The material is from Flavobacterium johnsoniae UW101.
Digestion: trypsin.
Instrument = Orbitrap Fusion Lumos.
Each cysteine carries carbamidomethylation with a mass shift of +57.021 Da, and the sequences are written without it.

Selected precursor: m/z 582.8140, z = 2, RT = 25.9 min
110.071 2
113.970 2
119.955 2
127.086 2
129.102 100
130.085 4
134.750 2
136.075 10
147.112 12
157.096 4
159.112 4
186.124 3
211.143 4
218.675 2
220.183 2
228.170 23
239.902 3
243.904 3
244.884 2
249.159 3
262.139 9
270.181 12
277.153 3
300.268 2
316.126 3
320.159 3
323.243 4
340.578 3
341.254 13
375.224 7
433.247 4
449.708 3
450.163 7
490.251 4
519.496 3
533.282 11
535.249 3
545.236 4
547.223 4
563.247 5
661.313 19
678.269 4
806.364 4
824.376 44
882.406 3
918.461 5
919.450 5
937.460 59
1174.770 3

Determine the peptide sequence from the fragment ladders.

The precursor at m/z 582.8140 with charge 2+ has a neutral mass of 1163.613 Da.

The y ladder begins at 19.018 (water plus a proton) and is read from the C-terminus:
y1 147.112: +128.094 = K
y2 262.139: +115.027 = D
y3 375.224: +113.085 = L/I
y4 490.251: +115.027 = D
y6 661.313: +171.062 = tentatively G + N, order unknown
y7 824.376: +163.063 = Y
y8 937.460: +113.084 = L/I
Spacing between the final y ion and MH+: 227.16 = tentatively K + V, order unknown

Reading from the N-terminal end, the b series starts at a proton (1.007):
b2 228.170: +227.163 = tentatively K + V, order unknown
b3 341.254: +113.084 = L/I

Sequence with mass gaps: (227.163 Da)LY(171.062 Da)DLDK. L is written for L/I.

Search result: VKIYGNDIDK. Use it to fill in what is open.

227.163 = VK (calculated 227.163)
171.062 = GN (calculated 171.064)
The peptide's calculated mass is 1163.619 Da.

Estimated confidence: near certain, 99%
Annotated peaks:
129.102 → y1-H2O
130.085 → y1-NH3
136.075 → immonium Y
147.112 → y1
211.143 → b2-NH3
228.170 → b2
249.159 → int IY-CO
262.139 → y2
277.153 → int IY
323.243 → b3-H2O
341.254 → b3
375.224 → y3
450.163 → int YGND
490.251 → y4
533.282 → y9++
661.313 → y6
806.364 → y7-H2O
824.376 → y7
919.450 → y8-H2O
937.460 → y8